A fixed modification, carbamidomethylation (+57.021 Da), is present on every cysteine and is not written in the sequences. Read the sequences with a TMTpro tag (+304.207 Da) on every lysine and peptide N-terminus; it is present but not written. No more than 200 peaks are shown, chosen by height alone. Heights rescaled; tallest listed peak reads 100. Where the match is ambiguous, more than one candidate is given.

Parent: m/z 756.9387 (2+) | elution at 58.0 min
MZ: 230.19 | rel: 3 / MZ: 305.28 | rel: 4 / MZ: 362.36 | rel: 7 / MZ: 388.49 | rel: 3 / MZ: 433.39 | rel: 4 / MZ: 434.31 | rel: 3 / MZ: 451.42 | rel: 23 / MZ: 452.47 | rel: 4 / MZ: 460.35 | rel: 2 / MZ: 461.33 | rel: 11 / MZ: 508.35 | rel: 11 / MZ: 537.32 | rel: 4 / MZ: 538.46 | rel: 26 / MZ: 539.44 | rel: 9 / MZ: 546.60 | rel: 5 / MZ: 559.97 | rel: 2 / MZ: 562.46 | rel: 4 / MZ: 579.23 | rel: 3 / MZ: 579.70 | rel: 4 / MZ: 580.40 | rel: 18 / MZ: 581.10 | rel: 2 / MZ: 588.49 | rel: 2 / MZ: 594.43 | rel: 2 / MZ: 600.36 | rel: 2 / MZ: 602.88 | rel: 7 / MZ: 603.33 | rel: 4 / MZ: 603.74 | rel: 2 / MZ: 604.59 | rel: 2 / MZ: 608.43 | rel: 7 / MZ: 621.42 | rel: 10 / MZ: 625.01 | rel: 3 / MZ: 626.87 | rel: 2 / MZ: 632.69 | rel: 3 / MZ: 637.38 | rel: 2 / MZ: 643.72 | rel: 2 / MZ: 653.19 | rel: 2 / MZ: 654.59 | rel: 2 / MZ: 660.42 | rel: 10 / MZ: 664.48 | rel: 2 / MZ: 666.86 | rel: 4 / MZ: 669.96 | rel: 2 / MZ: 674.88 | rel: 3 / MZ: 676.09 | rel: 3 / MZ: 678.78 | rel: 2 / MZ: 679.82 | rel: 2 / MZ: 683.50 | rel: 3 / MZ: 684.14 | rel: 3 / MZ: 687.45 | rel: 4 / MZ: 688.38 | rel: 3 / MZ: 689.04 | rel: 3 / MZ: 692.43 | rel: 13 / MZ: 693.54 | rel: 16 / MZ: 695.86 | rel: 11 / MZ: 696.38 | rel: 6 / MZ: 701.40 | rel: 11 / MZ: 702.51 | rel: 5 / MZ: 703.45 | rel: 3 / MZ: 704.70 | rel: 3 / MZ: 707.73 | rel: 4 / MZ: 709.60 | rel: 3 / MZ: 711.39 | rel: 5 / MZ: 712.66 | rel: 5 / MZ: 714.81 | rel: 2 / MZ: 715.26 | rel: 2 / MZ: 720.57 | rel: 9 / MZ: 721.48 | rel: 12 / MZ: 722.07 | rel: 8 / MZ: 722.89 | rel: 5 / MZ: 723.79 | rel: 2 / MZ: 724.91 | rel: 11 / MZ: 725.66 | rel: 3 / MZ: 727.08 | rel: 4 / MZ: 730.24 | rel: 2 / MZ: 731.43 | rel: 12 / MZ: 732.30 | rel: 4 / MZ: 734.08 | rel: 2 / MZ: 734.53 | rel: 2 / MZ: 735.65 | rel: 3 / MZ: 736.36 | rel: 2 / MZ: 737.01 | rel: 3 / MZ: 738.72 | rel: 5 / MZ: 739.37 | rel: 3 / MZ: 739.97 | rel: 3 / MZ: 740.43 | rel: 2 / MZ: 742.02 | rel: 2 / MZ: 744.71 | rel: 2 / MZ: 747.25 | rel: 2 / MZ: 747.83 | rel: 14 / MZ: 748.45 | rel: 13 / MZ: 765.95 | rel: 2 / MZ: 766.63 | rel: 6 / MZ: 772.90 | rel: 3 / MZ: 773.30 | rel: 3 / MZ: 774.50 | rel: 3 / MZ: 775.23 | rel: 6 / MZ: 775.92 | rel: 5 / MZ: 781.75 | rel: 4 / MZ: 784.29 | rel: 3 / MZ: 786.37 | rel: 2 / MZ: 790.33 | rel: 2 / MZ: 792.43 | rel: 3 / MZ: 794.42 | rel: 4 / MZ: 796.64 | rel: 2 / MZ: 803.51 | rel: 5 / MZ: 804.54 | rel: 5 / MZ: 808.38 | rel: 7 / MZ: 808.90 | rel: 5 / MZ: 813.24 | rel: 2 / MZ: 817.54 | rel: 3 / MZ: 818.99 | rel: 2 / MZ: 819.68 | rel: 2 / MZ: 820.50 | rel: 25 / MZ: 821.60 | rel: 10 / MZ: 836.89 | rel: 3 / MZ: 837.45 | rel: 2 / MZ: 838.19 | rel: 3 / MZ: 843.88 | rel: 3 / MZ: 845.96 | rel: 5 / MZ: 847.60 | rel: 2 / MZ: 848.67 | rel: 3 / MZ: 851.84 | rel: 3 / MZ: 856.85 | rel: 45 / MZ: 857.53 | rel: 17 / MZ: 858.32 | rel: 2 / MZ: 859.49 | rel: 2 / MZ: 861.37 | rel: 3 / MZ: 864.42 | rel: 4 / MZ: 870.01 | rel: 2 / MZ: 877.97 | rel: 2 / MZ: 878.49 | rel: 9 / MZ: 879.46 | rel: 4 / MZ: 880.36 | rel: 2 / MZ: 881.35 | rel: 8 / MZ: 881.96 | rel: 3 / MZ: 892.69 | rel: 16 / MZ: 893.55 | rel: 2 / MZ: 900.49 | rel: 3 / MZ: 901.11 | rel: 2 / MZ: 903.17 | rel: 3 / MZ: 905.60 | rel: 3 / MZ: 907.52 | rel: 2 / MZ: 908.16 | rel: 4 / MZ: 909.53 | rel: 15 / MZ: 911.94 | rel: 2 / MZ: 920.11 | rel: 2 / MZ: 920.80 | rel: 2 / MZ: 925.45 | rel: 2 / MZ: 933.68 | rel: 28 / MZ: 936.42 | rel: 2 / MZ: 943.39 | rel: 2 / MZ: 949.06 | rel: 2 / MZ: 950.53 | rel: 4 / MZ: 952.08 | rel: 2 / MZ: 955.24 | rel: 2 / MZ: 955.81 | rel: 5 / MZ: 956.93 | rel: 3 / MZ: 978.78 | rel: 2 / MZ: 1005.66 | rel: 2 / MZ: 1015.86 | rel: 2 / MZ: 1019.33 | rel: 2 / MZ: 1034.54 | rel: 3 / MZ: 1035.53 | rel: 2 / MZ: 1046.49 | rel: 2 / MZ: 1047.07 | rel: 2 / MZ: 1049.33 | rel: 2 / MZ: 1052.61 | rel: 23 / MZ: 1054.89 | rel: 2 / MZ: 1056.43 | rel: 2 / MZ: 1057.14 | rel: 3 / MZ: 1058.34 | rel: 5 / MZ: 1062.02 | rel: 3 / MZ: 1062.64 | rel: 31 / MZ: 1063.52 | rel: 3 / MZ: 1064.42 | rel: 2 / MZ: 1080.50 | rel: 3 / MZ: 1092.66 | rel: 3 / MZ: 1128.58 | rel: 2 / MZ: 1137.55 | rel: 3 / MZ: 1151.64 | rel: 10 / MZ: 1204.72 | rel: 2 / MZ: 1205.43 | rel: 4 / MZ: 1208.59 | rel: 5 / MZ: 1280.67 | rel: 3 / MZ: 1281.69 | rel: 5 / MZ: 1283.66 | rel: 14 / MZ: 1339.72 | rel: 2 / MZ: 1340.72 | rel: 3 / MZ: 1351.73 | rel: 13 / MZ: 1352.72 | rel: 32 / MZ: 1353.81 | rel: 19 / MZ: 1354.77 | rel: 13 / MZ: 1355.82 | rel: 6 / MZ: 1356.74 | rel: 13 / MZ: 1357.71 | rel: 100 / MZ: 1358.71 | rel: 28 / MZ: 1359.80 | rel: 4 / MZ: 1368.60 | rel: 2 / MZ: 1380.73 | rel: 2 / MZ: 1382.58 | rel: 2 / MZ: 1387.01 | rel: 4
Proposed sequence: GVCAQIEK
Confidence: 99%
Modifications: only the fixed ones
Error: +0.1 ppm
Backbone bonds with an ion: 7 of 7
Source protein: CaM kinase-like vesicle-associated protein (Camkv, Q3UHL1)
Location: 299-306
Organism: Mus musculus
Termini: one end was not made by the enzyme
Residues the ladder does not order: none
Peak labels: 362.36 is b1; 451.42 is y1; 452.47 is y1 13C; 461.33 is b2; 562.46 is y2-H2O; 580.40 is y2; 603.33 is b3-H2O; 621.42 is b3; 692.43 is b4; 693.54 is y3; 747.83 is prec-H2O++; 820.50 is b5; 821.60 is y4; 892.69 is y5; 893.55 is y5 13C; 933.68 is b6; 1052.61 is y6; 1062.64 is b7; 1063.52 is b7 13C; 1151.64 is y7

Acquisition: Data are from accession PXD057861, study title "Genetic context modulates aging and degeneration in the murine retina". In terms of species, the sample is from Mus musculus. Proteomics part of a multi-omics study of retinal aging across nine genetically diverse mouse strains (C57BL/6J, 129S1/SvImJ, NZO/HlLtJ, WSB/EiJ, CAST/EiJ, PWK/PhJ, NOD/ShiLtJ, A/J, BALB/cJ) at 4, 12 and 18+ months in both sexes. Retinal samples were randomized into TMTpro 16-plex multiplexes with a pooled carrier channel, so each run mixes strains and ages. Sample conditions: material: retina; mixed conditions: nine mouse strains at 4, 12 and 18 months, both sexes, plus pooled carrier channel. Enzymatic digestion was performed using trypsin. Peptides were fragmented with CID and the spectra were recorded on Orbitrap Eclipse. Low-resolution MS/MS; allow 0.5 m/z on fragment masses.